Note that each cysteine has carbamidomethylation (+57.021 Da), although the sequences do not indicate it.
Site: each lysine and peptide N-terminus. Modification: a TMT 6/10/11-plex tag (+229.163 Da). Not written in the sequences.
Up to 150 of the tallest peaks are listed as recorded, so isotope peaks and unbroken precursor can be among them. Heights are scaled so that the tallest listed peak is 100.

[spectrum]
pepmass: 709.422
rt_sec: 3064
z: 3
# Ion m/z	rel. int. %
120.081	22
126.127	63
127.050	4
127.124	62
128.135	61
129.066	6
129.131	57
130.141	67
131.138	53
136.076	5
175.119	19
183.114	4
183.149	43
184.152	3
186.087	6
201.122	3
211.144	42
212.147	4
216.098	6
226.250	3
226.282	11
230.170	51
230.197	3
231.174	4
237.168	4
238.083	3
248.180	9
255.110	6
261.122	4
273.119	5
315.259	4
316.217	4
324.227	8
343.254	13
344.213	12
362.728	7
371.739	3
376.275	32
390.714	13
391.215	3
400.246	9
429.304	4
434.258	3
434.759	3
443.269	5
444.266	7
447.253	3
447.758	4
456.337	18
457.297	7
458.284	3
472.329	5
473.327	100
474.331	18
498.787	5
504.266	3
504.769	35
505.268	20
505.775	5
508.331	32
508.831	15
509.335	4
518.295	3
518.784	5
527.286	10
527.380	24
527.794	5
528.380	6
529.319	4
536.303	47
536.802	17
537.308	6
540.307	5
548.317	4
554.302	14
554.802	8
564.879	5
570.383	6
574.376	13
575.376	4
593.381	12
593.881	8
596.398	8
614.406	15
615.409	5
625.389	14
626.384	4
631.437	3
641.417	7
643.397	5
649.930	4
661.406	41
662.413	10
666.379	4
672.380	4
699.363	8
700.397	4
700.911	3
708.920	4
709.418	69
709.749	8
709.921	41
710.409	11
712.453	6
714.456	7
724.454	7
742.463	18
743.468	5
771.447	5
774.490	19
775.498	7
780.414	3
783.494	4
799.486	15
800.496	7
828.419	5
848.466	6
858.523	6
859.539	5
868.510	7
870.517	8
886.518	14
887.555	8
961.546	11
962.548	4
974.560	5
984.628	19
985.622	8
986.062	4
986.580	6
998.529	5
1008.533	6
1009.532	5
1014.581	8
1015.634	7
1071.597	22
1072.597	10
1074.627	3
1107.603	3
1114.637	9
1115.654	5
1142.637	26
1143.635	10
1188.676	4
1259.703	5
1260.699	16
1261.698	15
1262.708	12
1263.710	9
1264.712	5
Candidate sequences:
* LLASQGSQGAPLLSTPK (very high, 99%)
Modifications: only the fixed ones
Calculated mass: 2125.2512 Da
Neutral mass: 2125.244 Da
Peak assignments: 126.127 [tag reporter], 127.124 [tag reporter], 128.135 [tag reporter], 129.131 [tag reporter], 130.141 [tag reporter], 131.138 [tag reporter], 230.170 [tag ion], 231.174 [tag ion isotope], 237.168 [y2(2+)], 255.110 [int. SQG-H2O], 273.119 [int. SQG], 315.259 [a1], 324.227 [int. PLL], 343.254 [b1], 376.275 [y1], 456.337 [b2], 473.327 [y2], 474.331 [y2 isotope], 527.380 [b3], 528.380 [b3 isotope], 574.376 [y3], 575.376 [y3 isotope], 596.398 [b4-H2O], 614.406 [b4], 615.409 [b4 isotope], 643.397 [y4-H2O], 661.406 [y4], 662.413 [y4 isotope], 724.454 [b5-H2O], 742.463 [b5], 743.468 [b5 isotope], 774.490 [y5], 775.498 [y5 isotope], 799.486 [b6], 800.496 [b6 isotope], 858.523 [a7], 868.510 [b7-H2O], 886.518 [b7], 984.628 [y7], 986.580 [a8], 1014.581 [b8], 1071.597 [b9], 1072.597 [b9 isotope], 1114.637 [a10], 1142.637 [b10], 1143.635 [b10 isotope]

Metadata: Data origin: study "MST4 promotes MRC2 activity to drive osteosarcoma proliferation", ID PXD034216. Taxonomy: Homo sapiens. Sample conditions: strain: SaOS-2; material: osteosarcoma cells; tmt mix: MST4 overexpression and empty vector control, three replicates each. The protease here was trypsin. These are HCD spectra acquired on Orbitrap Fusion.